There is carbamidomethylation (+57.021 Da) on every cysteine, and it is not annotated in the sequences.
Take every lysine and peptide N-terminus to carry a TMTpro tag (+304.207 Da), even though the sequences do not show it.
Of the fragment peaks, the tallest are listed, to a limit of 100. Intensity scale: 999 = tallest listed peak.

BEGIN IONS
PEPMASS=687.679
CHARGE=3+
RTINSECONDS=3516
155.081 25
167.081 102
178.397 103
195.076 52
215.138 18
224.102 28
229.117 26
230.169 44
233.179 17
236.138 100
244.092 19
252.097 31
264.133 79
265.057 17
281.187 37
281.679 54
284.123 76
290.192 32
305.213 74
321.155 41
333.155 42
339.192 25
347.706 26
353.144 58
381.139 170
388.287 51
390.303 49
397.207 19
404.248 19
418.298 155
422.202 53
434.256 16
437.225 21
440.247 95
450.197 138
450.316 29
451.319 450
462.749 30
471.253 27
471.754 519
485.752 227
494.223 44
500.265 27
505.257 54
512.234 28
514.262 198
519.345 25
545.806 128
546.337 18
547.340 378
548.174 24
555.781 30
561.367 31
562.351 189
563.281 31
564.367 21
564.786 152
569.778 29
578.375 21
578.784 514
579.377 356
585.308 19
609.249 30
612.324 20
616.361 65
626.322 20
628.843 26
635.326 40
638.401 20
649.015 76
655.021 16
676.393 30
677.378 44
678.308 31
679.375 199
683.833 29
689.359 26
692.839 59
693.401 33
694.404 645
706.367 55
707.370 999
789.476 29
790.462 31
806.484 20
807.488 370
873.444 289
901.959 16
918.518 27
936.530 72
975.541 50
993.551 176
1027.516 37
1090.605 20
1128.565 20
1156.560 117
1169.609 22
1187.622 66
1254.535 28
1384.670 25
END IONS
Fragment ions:
- 451.319: y1 +K
- 579.377: y2 +Q
- 290.192: y2++
- 694.404: y3 +D
- 347.706: y3++
- 807.488: y4 +L
- 404.248: y4++
- 936.530: y5 +E
- 993.551: y6 +G
- 1090.605: y7 +P
- 545.806: y7++
- 418.298: b1 +I
- 547.340: b2 +E
- 707.370: b3 +C
- 1254.535: b8
- 561.367: y2-H2O
- 562.351: y2-NH3
- 281.679: y2-NH3++
- 676.393: y3-H2O
- 677.378: y3-NH3
- 339.192: y3-NH3++
- 789.476: y4-H2O
- 790.462: y4-NH3
- 918.518: y5-H2O
- 975.541: y6-H2O
- 628.843: y9-H3PO4++
- 689.359: b3-H2O
- 873.444: b5-H3PO4
- 1027.516: b7-H3PO4
- 1156.560: b8-H3PO4
- 1384.670: b10-H3PO4
- 390.303: a1
- 519.345: a2
- 679.375: a3
- 655.021: prec-H3PO4+++
- 155.081: int PG
- 229.117: int LD
- 244.092: int DQ
- 265.057: int PS(+79.97)
- 284.123: int PGE
- 397.207: int PGEL
- 512.234: int PGELD
- 548.174: int PS(+79.97)PGE
- 305.213: tag ion
What it could be:
1) IECPS(+79.97)PGELDQK, 0.99
Modifications: phosphorylation on S5
Monoisotopic mass: 2060.0147 Da
Matched intensity: 58%
Bonds covered: 10 of 11
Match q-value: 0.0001
Taxon: Homo sapiens
Residues the ladder does not order: P4-S5

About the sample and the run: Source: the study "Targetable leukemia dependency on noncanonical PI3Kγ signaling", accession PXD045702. organism=Homo sapiens. Experimental condition: extract: phosphopeptide enrichment (Fe-NTA). Enzyme used for proteolysis: trypsin. Fragmentation by HCD; spectra measured on Orbitrap Fusion Lumos.